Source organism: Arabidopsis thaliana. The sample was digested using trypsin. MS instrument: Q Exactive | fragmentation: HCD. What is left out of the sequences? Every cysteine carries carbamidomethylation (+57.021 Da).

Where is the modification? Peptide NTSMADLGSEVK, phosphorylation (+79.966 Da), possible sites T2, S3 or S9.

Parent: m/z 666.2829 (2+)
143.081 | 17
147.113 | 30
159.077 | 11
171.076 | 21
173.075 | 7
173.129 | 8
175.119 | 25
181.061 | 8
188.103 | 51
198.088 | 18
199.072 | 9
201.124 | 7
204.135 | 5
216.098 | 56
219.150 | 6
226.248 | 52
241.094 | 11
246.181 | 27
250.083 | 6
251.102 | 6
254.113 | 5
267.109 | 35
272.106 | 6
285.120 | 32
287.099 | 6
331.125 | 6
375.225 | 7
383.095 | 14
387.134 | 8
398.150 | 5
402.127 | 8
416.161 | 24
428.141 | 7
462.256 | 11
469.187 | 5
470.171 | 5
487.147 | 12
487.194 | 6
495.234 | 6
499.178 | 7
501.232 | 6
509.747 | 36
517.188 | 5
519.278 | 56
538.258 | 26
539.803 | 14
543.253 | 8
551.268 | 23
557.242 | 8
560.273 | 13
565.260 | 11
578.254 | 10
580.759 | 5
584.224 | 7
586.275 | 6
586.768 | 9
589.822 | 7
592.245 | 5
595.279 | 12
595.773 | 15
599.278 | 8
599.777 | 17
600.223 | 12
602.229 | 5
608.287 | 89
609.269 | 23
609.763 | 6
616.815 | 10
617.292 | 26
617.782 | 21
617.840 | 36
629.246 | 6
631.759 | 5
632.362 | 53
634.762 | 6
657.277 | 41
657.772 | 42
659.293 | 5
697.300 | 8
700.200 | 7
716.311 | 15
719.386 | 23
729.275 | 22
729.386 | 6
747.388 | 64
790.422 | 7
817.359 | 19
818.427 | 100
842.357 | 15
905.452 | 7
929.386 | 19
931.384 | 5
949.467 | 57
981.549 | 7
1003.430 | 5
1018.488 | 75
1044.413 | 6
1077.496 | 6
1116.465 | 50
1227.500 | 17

On the basis of b_2 at 216.098 and y_10 at 1116.465, the site that fits is S3, not T2. The evidence from y_7 at 747.388, y_8 at 818.427 and y_9 at 949.467 fits S3 and not S9. Answer: S3 (NTS(+79.97)MADLGSEVK).

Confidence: 99%
Ions assigned: y_1 at 147.113; a_2 at 188.103; b_2-H2O at 198.088; b_2-NH3 at 199.072; b_2 at 216.098; y_2 at 246.181; b_3-H3PO4 at 285.120; y_3 at 375.225; b_3 at 383.095; b_4-H3PO4 at 416.161; y_4 at 462.256; b_5-H3PO4 at 487.194; y_10-H3PO4++ at 509.747; y_5 at 519.278; y_11-H3PO4++ at 560.273; b_6-H3PO4 at 602.229; precursor-H3PO4++ at 617.292; y_6 at 632.362; precursor-H2O++ at 657.277; precursor-NH3++ at 657.772; b_6 at 700.200; y_7-H2O at 729.386; y_7 at 747.388; y_8 at 818.427; y_9 at 949.467; y_10-H3PO4 at 1018.488; y_10 at 1116.465